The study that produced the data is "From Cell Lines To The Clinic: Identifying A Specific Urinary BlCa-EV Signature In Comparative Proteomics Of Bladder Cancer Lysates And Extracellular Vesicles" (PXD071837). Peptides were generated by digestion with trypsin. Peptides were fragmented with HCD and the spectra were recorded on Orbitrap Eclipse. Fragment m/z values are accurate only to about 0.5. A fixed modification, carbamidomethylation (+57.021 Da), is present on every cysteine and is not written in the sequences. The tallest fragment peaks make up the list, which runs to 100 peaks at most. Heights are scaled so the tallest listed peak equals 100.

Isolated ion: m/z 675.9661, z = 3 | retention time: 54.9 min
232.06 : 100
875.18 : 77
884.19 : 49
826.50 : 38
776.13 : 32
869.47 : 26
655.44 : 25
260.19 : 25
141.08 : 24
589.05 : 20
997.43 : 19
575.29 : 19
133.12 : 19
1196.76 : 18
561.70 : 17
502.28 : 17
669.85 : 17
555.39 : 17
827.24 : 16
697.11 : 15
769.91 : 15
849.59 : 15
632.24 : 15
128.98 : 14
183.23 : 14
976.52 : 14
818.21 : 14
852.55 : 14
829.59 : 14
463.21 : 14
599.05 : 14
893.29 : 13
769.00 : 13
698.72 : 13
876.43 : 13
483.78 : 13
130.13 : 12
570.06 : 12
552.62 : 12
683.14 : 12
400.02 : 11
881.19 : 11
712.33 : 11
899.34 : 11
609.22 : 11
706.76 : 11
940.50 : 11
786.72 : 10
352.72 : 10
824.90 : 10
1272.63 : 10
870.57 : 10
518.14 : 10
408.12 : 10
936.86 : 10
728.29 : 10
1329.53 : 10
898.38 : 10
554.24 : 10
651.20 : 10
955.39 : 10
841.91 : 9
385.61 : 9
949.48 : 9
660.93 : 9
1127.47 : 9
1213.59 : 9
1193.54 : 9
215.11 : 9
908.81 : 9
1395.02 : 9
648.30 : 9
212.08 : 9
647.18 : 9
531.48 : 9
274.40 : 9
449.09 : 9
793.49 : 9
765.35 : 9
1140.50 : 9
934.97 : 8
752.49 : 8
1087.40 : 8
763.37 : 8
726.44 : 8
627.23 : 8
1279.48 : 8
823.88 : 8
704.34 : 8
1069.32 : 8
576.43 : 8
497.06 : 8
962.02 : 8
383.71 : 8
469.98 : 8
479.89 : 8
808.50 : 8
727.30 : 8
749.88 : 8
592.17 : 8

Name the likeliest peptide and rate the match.
#1 CVCQQHSEQMYSDLIK [99%]

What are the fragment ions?
232.06 [a2+] | 260.19 [y2+] | 575.29 [y5+] | 576.43 [y5+ iso1] | 648.30 [a5+] | 726.44 [b11++] | 769.91 [b12++] | 827.24 [b13++] | 869.47 [y7+] | 870.57 [y7+ iso1] | 884.19 [y14++ or b14++] | 940.50 [b15++] | 997.43 [y8+] | 1213.59 [y10+]

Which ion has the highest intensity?
What appears at m/z 232.06 is a2+, namely the first 2 residues (CV), charge 1+, minus CO.

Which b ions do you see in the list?
b11, b12, b13 and b15.

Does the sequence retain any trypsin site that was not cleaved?
There are none.

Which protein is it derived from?
CDK2-associated and cullin domain-containing protein 1 (CACUL1, Q86Y37), residues 170 to 185.